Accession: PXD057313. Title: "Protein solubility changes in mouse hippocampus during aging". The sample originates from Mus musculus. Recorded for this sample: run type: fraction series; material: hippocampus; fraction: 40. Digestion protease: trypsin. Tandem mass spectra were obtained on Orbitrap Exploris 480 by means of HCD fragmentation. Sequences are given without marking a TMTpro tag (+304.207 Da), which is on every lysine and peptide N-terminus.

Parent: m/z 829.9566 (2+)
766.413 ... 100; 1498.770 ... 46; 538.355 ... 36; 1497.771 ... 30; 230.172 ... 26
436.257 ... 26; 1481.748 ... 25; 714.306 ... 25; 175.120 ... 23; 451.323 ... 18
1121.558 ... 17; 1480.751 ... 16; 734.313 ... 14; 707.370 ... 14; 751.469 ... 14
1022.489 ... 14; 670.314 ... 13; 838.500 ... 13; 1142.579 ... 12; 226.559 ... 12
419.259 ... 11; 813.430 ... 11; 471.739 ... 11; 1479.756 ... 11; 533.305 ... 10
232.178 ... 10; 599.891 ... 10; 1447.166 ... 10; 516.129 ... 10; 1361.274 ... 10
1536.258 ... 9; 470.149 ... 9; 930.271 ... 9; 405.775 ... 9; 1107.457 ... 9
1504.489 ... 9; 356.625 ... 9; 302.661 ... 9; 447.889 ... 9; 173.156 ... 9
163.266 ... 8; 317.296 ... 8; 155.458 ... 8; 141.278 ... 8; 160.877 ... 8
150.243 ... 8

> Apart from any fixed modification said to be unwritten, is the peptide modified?
No.

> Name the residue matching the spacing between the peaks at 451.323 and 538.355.
Gap of 87.032 observed, consistent with residue mass 87.032 for serine (S).

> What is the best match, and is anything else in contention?
NNSSNSNVSK, 99%

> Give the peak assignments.
419.259 → b1
451.323 → y1
533.305 → b2
538.355 → y2
707.370 → b4
751.469 → y4
838.500 → y5
1022.489 → b7
1121.558 → b8

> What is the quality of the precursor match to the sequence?
The calculated m/z equals 829.9513; accordingly, the error equals +6.4 ppm.